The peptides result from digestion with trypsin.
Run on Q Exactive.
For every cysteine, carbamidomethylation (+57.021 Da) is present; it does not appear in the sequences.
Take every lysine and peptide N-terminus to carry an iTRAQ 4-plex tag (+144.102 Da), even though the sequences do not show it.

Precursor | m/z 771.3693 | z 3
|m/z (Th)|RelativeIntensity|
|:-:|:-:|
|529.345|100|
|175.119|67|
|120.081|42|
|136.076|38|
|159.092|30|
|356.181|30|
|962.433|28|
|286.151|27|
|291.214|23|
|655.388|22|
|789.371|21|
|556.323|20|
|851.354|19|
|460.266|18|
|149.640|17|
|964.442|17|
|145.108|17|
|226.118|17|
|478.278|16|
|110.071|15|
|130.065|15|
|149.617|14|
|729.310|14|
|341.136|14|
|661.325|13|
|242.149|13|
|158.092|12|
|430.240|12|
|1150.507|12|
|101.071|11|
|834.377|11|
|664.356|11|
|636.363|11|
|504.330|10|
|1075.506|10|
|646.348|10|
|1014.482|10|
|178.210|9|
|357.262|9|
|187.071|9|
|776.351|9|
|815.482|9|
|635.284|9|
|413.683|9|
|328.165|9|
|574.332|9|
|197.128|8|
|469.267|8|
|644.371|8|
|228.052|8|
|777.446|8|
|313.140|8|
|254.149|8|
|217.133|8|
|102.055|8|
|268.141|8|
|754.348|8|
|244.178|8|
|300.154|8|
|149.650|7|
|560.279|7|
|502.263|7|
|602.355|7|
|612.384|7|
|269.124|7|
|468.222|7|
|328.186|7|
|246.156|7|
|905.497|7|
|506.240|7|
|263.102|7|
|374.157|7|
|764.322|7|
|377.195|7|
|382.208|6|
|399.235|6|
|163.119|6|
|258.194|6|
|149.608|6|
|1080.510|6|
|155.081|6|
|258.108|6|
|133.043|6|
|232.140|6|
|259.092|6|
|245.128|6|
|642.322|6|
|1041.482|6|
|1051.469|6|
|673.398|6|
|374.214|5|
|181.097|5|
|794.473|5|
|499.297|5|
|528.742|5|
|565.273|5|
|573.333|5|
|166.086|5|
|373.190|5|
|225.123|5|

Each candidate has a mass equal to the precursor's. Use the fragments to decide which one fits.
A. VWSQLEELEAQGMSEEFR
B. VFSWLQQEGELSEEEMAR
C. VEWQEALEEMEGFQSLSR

B, i.e. VFSWLQQEGELSEEEMAR.

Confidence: 0.99
Ion assignments:
  101.071 imm(Q)
  102.055 imm(E)
  120.081 imm(F)
  145.108 whole tag
  158.092 y1-NH3
  159.092 imm(W)
  175.119 y1
  244.178 b1
  246.156 y2
  300.154 int GEL
  374.157 y6-NH3²⁺
  377.195 y3
  460.266 b3-H2O
  478.278 b3
  506.240 y4
  635.284 y5
  636.363 a4
  646.348 b4-H2O
  664.356 b4
  764.322 y6
  777.446 b5
  851.354 y7
  905.497 b6
  964.442 y8
  1150.507 y10